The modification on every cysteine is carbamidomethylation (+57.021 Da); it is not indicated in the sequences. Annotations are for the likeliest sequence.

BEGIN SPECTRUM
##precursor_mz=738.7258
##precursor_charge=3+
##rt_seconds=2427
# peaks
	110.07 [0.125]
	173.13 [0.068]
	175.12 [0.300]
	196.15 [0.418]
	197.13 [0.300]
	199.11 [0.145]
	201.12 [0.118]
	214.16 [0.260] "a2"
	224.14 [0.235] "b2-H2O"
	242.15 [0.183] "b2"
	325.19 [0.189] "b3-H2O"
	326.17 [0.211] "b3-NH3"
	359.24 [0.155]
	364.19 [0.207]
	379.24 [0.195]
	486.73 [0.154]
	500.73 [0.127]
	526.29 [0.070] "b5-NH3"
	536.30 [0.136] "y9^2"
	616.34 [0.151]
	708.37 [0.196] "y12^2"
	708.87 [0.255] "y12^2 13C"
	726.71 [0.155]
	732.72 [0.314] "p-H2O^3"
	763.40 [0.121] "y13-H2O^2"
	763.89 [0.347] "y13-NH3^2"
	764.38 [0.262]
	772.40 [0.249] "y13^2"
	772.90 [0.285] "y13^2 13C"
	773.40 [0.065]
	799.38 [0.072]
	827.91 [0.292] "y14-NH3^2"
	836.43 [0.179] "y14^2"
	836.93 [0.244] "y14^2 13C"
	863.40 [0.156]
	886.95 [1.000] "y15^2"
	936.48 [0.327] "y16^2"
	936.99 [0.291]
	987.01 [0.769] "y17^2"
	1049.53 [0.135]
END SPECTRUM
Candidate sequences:
1) QLTVTQQSQEEVARVKEQL, probability 0.90
Formula: C93H160N28O34 | Error: -4.3 ppm | Intensity explained: 62% | Protein match: Huntingtin-interacting protein 1-related protein (HIP1R, O75146) | Observed mass: 2213.156 Da | Order taken from the database: Q1-L2, S8-E10, E11-L19

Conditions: The sample material stems from Homo sapiens. Fragmentation mode: HCD.